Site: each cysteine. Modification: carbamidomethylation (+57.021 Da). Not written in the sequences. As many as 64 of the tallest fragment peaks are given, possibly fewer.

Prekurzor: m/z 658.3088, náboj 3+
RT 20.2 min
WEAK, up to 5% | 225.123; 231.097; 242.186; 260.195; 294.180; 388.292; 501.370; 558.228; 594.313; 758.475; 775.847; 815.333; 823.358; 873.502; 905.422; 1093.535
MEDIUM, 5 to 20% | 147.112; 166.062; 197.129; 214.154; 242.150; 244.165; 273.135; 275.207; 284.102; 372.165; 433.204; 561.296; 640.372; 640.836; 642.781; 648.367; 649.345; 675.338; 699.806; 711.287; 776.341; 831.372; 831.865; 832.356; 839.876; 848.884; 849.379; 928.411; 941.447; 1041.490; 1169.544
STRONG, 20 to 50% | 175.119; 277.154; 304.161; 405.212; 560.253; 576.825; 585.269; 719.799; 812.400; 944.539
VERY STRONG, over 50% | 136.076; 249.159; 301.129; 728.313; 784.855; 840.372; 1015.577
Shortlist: {"YLQLGNDNNEHNKEER": "99%"}
Precursor error: +0.6 ppm
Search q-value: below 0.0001
Source protein: Uncharacterized protein (107980454, A0A7M7QVB9)
Location: 196-211
Taxon: Nasonia vitripennis
Residues whose order the peaks leave open: none
Peak annotations:
mz,ion
136.08,immonium Y
175.12,y(1)
214.15,LQ-CO internal
242.15,LQ internal
249.16,a(2)
277.15,b(2)
304.16,y(2)
405.21,b(3)
433.20,y(3)
561.30,y(4)
585.27,y(9)++
642.78,y(10)++
675.34,y(5)
699.81,y(11)++
719.80,y(12)-NH3++
728.31,y(12)++
775.85,y(13)-H2O++
776.34,y(13)-NH3++
784.86,y(13)++
812.40,y(6)
839.88,y(14)-H2O++
840.37,y(14)-NH3++
848.88,y(14)++
849.38,y(14)++ isotope
905.42,y(15)++
941.45,y(7)

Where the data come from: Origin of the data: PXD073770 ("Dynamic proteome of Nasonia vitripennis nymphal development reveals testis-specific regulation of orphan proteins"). The sample was taken from Nasonia vitripennis. The proteins were cleaved with trypsin. Instrument = Q Exactive HF.